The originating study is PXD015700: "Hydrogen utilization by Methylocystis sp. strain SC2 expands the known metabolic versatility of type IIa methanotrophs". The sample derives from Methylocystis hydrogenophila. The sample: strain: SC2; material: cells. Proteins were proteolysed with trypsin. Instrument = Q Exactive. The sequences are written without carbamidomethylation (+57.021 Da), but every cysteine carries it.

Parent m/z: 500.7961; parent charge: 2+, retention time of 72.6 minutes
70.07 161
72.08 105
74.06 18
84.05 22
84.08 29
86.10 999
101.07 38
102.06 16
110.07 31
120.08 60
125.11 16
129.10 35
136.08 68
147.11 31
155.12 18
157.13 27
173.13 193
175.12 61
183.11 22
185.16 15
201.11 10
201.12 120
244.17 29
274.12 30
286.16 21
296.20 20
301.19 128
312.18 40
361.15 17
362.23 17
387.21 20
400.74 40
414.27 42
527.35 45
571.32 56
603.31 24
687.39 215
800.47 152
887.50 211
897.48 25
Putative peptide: LSICLIGPK (prob. 99%)
PTMs: only the fixed ones | Chemical formula: C45H81N11O12S | Mass error: -1.0 ppm | Cleavages seen: 8 of 8 | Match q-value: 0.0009 | Measured neutral mass: 999.578 Da
Labelled peaks: 147.11 = y1 | 244.17 = y2 | 301.19 = y3 | 414.27 = y4 | 527.35 = y5 | 687.39 = y6 | 800.47 = y7 | 400.74 = y7++ | 887.50 = y8 | 201.12 = b2 | 129.10 = y1-H2O | 183.11 = b2-H2O | 296.20 = b3-H2O | 173.13 = a2 | 274.12 = int IC | 361.15 = int SIC | 387.21 = int ICL | 70.07 = imm. P | 84.08 = imm. K-NH3 | 86.10 = imm. L/I